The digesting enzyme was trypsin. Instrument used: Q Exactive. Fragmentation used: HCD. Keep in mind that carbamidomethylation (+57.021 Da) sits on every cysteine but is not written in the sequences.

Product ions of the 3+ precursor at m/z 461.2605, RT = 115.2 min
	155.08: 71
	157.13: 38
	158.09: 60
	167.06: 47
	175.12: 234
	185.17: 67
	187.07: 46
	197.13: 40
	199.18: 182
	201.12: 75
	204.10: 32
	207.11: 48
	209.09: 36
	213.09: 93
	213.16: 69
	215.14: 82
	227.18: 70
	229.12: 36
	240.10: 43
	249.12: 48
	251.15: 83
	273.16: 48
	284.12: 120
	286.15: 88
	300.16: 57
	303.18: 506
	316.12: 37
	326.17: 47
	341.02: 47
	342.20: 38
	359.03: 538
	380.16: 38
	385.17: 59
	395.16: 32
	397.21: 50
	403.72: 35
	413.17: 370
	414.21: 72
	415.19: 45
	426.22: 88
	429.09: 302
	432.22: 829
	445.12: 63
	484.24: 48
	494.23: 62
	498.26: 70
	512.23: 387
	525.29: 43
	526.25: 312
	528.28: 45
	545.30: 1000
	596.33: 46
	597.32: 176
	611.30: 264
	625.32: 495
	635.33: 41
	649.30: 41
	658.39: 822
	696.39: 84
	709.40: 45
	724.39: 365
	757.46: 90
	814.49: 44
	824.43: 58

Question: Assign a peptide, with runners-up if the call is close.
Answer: IPDAEVVLIEQR (secure)

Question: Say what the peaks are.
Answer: 158.09 y_1-NH3; 175.12 y_1; 185.17 int VL-CO; 187.07 int DA; 199.18 int LI-CO; 201.12 int EV-CO; 213.09 int PD; 213.16 int VL; 227.18 int LI; 229.12 int EV; 273.16 y_4 2+; 284.12 int PDA; 286.15 y_2-NH3; 300.16 int AEV; 303.18 y_2; 316.12 int DAE; 326.17 b_3; 397.21 b_4; 413.17 int PDAE; 414.21 y_3-H2O; 415.19 y_3-NH3; 432.22 y_3; 512.23 int PDAEV; 526.25 b_5; 528.28 y_4-NH3; 545.30 y_4; 597.32 a_6; 611.30 int PDAEVV; 625.32 b_6; 658.39 y_5; 696.39 a_7; 724.39 b_7; 757.46 y_6